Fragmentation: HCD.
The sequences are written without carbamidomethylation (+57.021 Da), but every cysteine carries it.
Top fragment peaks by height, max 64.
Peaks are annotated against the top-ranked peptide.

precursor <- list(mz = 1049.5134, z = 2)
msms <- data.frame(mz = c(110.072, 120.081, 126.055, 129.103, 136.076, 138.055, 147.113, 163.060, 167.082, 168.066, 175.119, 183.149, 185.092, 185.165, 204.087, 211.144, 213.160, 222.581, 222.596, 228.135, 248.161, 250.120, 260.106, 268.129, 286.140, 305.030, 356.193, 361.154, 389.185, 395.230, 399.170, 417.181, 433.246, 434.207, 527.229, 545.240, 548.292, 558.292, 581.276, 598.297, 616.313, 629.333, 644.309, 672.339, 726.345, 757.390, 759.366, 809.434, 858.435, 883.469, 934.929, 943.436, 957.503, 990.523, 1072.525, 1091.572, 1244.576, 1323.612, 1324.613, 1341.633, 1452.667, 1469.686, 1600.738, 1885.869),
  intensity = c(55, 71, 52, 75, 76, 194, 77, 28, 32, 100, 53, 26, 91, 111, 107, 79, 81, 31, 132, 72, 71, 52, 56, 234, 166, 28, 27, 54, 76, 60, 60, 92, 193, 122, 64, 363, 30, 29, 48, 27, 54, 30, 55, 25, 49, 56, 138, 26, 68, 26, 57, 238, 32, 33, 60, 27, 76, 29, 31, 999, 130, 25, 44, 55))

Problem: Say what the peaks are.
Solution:
y1: 147.11
y2: 248.16
y3: 395.23
y4: 558.29
y5: 672.34
y6: 759.37
y7: 858.44
y8: 957.50
y9: 1072.53
y11: 1244.58
y12: 1341.63
y13: 1469.69
y14: 1600.74
y17: 1885.87
y17²⁺: 943.44
b2: 213.16
b6: 629.33
b7: 757.39
y1-H2O: 129.10
y12-H2O: 1323.61
y12-NH3: 1324.61
y13-NH3: 1452.67
y13-H2O²⁺: 726.35
y17-NH3²⁺: 934.93
a2: 185.17
internal PS-H2O: 167.08
internal LP-CO: 183.15
internal PS: 185.09
internal LP: 211.14
internal MQ: 260.11
internal PST-H2O: 268.13
internal PST: 286.14
internal TMQ: 361.15
internal PSTM: 417.18
internal PSTMQ: 545.24
imm F: 120.08
imm Y: 136.08

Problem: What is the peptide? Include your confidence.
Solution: VLPSTMQPGDDVVSNYFTK
Certainty: 0.99

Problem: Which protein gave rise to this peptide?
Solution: Protein TEX261 (TEX261, Q6UWH6), residues 150 to 168.